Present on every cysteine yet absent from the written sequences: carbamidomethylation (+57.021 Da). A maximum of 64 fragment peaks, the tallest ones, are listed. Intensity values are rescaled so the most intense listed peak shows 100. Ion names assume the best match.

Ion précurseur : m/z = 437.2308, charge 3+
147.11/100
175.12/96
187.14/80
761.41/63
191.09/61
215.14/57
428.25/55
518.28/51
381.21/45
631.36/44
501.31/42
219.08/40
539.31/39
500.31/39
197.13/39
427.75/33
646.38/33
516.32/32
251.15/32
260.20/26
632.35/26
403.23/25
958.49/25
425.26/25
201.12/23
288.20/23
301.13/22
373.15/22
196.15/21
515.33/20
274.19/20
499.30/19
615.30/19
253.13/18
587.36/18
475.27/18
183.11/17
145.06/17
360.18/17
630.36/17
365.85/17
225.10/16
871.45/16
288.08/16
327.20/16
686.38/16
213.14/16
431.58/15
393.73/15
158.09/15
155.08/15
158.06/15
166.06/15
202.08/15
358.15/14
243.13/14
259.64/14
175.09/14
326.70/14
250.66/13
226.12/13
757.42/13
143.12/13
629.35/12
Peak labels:
175.12,y1
288.20,y2
425.26,y3
213.14,y3^2
539.31,y4
686.38,y5
757.42,y6
871.45,y7
958.49,y8
365.85,y9^3
215.14,b2
158.09,y1-17
197.13,b2-18
187.14,a2
Top hit: TLHSNAFNHLR (confidence 99%)
Intensity explained: 27%
Cleavages seen: 9 of 10
Protein's organism: Bombyx mori
Measured neutral mass: 1308.671 Da
Residues the ladder does not order: T1-L2

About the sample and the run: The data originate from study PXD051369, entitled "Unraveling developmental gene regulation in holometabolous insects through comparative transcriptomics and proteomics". Material from Bombyx mori was analysed. Sample details: material: whole animal; time: pupa, day 3 post-pupation; stage: pupa. Protease: trypsin. Acquisition: HCD on Orbitrap Exploris 480.